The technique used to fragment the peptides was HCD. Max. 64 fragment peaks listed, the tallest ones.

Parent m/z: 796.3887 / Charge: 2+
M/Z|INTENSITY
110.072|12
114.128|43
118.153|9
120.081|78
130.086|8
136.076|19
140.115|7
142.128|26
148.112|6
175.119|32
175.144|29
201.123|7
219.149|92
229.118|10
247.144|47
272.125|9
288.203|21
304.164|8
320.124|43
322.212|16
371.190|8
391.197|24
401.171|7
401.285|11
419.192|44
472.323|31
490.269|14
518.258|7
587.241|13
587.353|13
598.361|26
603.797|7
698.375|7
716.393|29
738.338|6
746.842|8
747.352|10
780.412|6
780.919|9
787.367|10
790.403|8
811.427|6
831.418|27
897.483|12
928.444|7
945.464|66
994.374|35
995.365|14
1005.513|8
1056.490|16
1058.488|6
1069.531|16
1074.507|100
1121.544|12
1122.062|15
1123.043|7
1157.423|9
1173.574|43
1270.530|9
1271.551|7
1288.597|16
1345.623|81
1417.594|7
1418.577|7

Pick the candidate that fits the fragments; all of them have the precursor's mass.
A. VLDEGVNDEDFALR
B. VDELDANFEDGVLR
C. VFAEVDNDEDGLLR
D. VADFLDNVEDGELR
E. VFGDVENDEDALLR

The answer is E. b and y ions with a match: 3 for A, 3 for B, 6 for C, 3 for D and 17 for E.

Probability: 0.99
Fragment annotation: 175.12 (y1); 288.20 (y2); 401.29 (y3); 472.32 (y4); 587.35 (y5); 716.39 (y6); 831.42 (y7); 945.46 (y8); 1074.51 (y9); 1173.57 (y10); 1288.60 (y11); 1345.62 (y12); 746.84 (y13++); 247.14 (b2); 304.16 (b3); 419.19 (b4); 518.26 (b5); 698.38 (y6-H2O); 928.44 (y8-NH3); 1056.49 (y9-H2O); 738.34 (y13-NH3++); 219.15 (a2); 391.20 (a4); 490.27 (a5); 201.12 (internal VE-CO); 229.12 (internal VE); 272.13 (internal GDV); 320.12 (internal FGD); 120.08 (Imm-F)